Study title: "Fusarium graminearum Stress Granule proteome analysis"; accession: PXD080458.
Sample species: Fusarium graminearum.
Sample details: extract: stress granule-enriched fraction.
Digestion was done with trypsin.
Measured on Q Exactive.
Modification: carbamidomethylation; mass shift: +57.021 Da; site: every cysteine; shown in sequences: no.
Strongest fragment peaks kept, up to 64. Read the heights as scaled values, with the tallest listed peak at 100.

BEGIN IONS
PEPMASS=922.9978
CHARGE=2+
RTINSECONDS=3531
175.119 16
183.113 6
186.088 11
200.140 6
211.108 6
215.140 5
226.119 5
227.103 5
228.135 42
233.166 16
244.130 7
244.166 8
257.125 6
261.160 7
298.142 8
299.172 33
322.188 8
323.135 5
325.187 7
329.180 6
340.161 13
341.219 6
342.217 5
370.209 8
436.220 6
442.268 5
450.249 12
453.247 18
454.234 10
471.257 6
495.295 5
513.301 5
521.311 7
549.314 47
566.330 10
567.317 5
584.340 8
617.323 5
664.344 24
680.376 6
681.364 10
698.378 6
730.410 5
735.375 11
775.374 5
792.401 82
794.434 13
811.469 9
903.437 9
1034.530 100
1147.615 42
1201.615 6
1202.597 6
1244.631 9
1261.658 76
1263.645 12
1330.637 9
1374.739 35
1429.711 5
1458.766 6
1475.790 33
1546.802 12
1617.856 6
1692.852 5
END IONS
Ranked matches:
#1 LNAATLNLLEGADVQFR	high
Modified residues: none; Chemical formula: C81H133N23O26; Precursor error: +1.0 ppm; Matched intensity: 83%; Bond coverage: 14 of 16; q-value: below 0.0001; Source protein: ATP phosphoribosyltransferase (FUG_LOCUS580644, A0A2H3G4L5); Location: 21-37; Precursor neutral mass: 1843.981 Da
Interpreted peaks:
* 175.119 = y1
* 186.088 = int(NA)
* 200.140 = a2
* 211.108 = b2-NH3
* 215.140 = int(TL)
* 226.119 = int(AAT-H2O)
* 228.135 = b2
* 244.130 = int(AAT)
* 257.125 = int(NAA)
* 299.172 = b3
* 322.188 = y2
* 329.180 = int(TLN)
* 341.219 = int(LNL)
* 342.217 = a4
* 370.209 = b4
* 442.268 = int(TLNL)
* 450.249 = y3
* 453.247 = b5-H2O
* 454.234 = b5-NH3
* 471.257 = b5
* 549.314 = y4
* 566.330 = b6-H2O
* 567.317 = b6-NH3
* 584.340 = b6
* 664.344 = y5
* 680.376 = b7-H2O
* 681.364 = b7-NH3
* 698.378 = b7
* 735.375 = y6
* 775.374 = y7-NH3
* 792.401 = y7
* 794.434 = b8-NH3
* 811.469 = b8
* 903.437 = y8-H2O
* 1034.530 = y9
* 1147.615 = y10
* 1244.631 = y11-NH3
* 1261.658 = y11
* 1374.739 = y12
* 1458.766 = y13-NH3
* 1475.790 = y13
* 1617.856 = y15